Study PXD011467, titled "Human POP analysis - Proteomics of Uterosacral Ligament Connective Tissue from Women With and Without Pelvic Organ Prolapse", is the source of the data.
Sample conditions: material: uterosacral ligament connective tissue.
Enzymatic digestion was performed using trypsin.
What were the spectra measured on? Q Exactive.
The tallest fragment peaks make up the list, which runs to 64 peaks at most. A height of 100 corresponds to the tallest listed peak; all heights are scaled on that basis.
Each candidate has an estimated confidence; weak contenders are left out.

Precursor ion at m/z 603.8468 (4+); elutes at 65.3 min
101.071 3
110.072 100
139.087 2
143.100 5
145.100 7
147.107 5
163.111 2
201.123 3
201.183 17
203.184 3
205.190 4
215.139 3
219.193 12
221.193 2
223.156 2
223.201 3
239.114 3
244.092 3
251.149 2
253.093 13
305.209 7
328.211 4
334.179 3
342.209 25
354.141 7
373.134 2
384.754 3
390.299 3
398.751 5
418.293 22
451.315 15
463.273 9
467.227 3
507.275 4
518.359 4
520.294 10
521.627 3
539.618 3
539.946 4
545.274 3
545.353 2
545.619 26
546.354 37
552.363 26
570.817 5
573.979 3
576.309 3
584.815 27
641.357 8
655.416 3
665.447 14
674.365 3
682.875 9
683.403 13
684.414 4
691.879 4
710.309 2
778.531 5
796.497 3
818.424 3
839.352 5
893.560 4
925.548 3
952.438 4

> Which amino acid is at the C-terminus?
Lysine (K).

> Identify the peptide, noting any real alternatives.
[+304.2054]-LQHLENELTHDIITK[+304.2054] [99%]

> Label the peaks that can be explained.
immonium H	110.072
b2	546.354
b7(2+)	584.815
b11(3+)	545.619
y2	552.363
b3(2+)	342.209
b1	418.293
y1	451.315
y3	665.447
internal HD	253.093
b6(2+)	520.294
b9-18(2+)	682.875
b5(2+)	463.273
b8(2+)	641.357
tag ion	305.209
internal THD	354.141
b4(2+)	398.751
y4	778.531
y5	893.560
b10(3+)	507.275
b9(2+)	691.879
a2	518.359
internal TH	239.114
immonium Q	101.071
internal EN	244.092
b4	796.497
b7-17(2+)	576.309
a3	655.416
b5	925.548
a1	390.299
internal LT	215.139
internal ENE	373.134
internal HL	251.149
internal HL-28	223.156

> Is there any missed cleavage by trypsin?
Zero missed sites.

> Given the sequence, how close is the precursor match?
The deviation from the calculated m/z of 603.8481 is -2.2 ppm.

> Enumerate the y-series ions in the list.
y1, y2, y3, y4 and y5.

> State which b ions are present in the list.
b1, b2, b3, b4, b5, b6, b7, b8, b9, b10 and b11.